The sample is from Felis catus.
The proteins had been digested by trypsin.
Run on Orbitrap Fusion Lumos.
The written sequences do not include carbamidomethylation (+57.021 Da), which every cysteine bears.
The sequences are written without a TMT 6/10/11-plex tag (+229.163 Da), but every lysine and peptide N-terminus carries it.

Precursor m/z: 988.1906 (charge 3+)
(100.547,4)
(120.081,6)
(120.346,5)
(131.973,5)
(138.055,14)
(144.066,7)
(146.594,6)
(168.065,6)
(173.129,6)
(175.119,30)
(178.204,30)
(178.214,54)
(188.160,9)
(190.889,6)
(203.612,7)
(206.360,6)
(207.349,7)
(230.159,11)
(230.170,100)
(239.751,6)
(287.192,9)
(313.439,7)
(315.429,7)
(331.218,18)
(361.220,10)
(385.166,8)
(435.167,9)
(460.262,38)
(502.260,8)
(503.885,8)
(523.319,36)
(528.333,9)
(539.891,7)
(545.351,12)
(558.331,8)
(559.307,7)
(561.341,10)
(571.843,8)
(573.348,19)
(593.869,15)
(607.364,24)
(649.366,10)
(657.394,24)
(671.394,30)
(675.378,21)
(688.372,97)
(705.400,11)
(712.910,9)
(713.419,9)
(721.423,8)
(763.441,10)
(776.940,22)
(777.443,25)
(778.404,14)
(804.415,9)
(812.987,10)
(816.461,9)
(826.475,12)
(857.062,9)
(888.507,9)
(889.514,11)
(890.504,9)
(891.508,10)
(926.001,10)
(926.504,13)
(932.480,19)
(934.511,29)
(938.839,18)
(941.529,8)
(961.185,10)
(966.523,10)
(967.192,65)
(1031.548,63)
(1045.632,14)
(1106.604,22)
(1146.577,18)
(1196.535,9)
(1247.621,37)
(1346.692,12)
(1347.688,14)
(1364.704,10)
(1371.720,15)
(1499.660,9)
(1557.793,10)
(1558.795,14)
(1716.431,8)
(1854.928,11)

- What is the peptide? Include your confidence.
  TEIDKPAQM(+15.99)QVTDVQENSISVR
Conf.: confident, 99%

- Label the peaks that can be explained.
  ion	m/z
y1	175.12
y3	361.22
y5	561.34
y6	675.38
y7	804.42
y8	932.48
y9	1031.55
y10	1146.58
y11	1247.62
y12	1346.69
b1	331.22
b2	460.26
b3	573.35
b4	688.37
b5	1045.63
b5^2	523.32
b6^2	571.84
b7^2	607.36
b8^2	671.39
y14-CH4SO	1557.79
a3	545.35
cleaved tag	230.17
y12 M+1	1347.69
y14-CH4SO M+1	1558.80